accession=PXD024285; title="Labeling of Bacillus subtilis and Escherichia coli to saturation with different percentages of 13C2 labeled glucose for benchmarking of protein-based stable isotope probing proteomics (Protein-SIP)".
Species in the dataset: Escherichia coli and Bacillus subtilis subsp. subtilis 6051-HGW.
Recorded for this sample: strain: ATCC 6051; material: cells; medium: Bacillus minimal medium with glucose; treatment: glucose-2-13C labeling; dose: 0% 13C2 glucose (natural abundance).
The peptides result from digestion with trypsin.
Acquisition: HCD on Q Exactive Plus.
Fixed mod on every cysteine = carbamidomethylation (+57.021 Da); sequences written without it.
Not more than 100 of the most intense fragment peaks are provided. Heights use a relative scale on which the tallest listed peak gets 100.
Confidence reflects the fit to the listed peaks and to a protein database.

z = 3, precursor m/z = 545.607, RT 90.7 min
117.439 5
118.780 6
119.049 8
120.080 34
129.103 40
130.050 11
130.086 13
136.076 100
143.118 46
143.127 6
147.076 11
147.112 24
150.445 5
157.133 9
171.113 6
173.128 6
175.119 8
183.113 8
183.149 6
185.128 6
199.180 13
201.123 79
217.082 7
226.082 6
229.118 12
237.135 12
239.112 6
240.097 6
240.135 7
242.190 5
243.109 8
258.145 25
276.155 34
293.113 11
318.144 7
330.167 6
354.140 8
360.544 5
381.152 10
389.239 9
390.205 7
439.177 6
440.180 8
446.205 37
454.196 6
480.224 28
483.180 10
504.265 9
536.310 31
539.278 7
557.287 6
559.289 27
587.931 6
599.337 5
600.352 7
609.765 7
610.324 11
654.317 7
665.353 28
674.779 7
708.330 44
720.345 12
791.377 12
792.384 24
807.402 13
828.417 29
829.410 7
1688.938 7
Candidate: DLVHQDVYEFLEK, 0.99
Mods: none
Elemental formula: C75H111N17O24
Monoisotopic mass: 1633.7988 Da
Explained intensity: 57%
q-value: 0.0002
Protein's organism: Bacillus subtilis
Observed mass: 1633.799 Da
Peaks accounted for:
| m/z | ion |
|---|---|
| 136.076 | imm. Y |
| 201.123 | a2 |
| 708.330 | b6 |
| 129.103 | y1-H2O |
| 276.155 | y2 |
| 120.080 | imm. F |
| 536.310 | y4 |
| 828.417 | y6 |
| 665.353 | y5 |
| 480.224 | int. VHQD |
| 258.145 | y2-H2O |
| 147.112 | y1 |
| 130.086 | y1-NH3 |
| 807.402 | b7 |
| 229.118 | b2 |
| 237.135 | int. VH |
| 293.113 | int. YE |
| 381.152 | int. HQD |
| 389.239 | y3 |
| 440.180 | int. YEF |
| 390.205 | int. EFL |
| 654.317 | y10²⁺ |